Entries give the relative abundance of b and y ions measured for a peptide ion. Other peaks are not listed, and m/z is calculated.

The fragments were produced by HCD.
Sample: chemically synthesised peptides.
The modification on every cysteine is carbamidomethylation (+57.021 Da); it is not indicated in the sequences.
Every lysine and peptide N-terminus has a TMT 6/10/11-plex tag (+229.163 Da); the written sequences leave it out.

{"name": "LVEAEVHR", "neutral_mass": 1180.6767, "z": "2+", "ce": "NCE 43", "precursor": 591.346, "peaks": [[175.12,100,"y1"],[312.18,11,"y2"],[343.25,48,"b1"],[411.25,27,"y3"],[442.32,22,"b2"],[504.29,5,"b7++"],[571.37,36,"b3"],[611.33,23,"y5"],[642.40,35,"b4"],[740.37,10,"y6"],[771.45,95,"b5"],[839.44,17,"y7"],[870.51,22,"b6"]]}

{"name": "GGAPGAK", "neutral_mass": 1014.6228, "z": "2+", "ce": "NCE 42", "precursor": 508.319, "peaks": [[287.19,20,"b1"],[344.21,26,"b2"],[376.28,28,"y1"],[415.25,68,"b3"],[504.33,10,"y3"],[569.32,12,"b5"],[601.39,100,"y4"],[640.36,19,"b6"],[672.42,16,"y5"],[729.45,10,"y6"]]}

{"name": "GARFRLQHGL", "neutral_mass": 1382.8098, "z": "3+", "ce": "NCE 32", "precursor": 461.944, "peaks": [[120.08,7,"Imm-F"],[132.10,41,"y1"],[189.12,66,"y2"],[257.67,45,"b3++"],[326.18,76,"y3"],[409.25,66,"b5++"],[465.80,52,"b6++"],[529.82,100,"b7++"],[567.32,14,"y5"],[598.35,41,"b8++"],[870.49,14,"y7"]]}

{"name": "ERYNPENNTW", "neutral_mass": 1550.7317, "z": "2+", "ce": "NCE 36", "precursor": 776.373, "peaks": [[205.10,31,"y1"],[306.14,31,"y2"],[359.21,19,"b1"],[445.24,11,"b5++"],[509.76,69,"b6++"],[515.31,16,"b2"],[566.78,96,"b7++"],[623.80,100,"b8++"],[674.33,29,"b9++"],[678.38,11,"b3"],[760.33,14,"y6"],[792.42,61,"b4"],[1018.52,45,"b6"],[1132.56,46,"b7"],[1193.53,11,"y9"],[1246.60,34,"b8"]]}

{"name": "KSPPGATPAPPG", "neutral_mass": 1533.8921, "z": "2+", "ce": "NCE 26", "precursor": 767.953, "peaks": [[173.09,6,"y2"],[270.14,100,"y3"],[438.23,9,"y5"],[498.82,2,"b6++"],[539.28,2,"y6"],[549.34,13,"b7++"],[587.43,3,"b1"],[597.87,2,"b8++"],[633.38,75,"b9++"],[674.46,6,"b2"],[681.91,11,"b10++"],[861.45,2,"y10"],[996.62,6,"b6"],[1097.67,28,"b7"],[1265.76,75,"b9"]]}

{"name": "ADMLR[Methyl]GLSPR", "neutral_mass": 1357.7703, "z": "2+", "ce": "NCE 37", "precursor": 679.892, "peaks": [[175.12,22,"y1"],[272.17,14,"y2"],[301.21,11,"b1"],[359.20,7,"y3"],[416.23,46,"b2"],[472.29,100,"y4"],[529.31,17,"y5"],[529.79,8,"y9++"],[544.31,12,"b8++"],[547.27,14,"b3"],[592.84,5,"b9++"],[660.36,12,"b4"],[830.48,5,"b5"],[887.50,5,"b6"],[1000.58,11,"b7"],[1087.61,4,"b8"]]}